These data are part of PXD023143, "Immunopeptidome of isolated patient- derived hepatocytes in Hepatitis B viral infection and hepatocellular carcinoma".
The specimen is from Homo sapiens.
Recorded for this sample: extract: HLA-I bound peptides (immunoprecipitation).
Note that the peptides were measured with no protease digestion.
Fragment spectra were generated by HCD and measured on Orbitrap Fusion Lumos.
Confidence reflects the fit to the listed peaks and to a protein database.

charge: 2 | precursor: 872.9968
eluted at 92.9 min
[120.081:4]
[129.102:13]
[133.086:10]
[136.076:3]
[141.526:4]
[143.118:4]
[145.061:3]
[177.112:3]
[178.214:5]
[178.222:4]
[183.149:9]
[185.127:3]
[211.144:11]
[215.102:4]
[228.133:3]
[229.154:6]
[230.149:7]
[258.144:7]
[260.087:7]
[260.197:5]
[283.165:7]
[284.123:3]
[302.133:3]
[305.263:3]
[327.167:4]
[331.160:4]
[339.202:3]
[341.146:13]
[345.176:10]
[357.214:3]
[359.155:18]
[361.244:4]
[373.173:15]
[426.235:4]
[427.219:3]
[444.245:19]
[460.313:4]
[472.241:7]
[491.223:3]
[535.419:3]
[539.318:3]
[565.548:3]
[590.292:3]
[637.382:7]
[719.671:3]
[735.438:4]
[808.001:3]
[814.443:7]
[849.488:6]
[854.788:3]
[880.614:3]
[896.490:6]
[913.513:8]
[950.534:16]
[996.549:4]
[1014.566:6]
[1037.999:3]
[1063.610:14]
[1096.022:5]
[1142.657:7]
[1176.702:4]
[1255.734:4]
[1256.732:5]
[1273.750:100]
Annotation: 260.197 y2; 361.244 y3; 460.313 y4; 735.438 y6; 849.488 y7; 950.534 y8; 1063.610 y9; 1176.702 y10; 1273.750 y11; 637.382 y11 2+; 215.102 b2; 302.133 b3; 359.155 b4; 472.241 b5; 1255.734 y11-H2O; 1256.732 y11-NH3; 284.123 b3-H2O; 341.146 b4-H2O; 331.160 a4; 444.245 a5; 145.061 int(SG); 183.149 int(IP-CO); 211.144 int(IP); 228.133 int(QV); 230.149 int(TK); 258.144 int(SGI); 260.087 int(DSG); 373.173 int(DSGI); 491.223 int(TNFQ); 539.318 int(PLLTN); 120.081 Imm-F
Likeliest peptide: VDSGIPLLTNFQVTKL, very strong
PTMs: none | Elemental formula: C80H133N19O24 | Share of listed intensity explained: 67% | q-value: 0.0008 | From protein: Carbamoyl-phosphate synthase [ammonia], mitochondrial (CPS1, P31327) | Location: 1457-1472 | Organism: Homo sapiens | Observed mass: 1743.979 Da | Residues whose order the peaks leave open: V1-D2, F11-Q12, K15-L16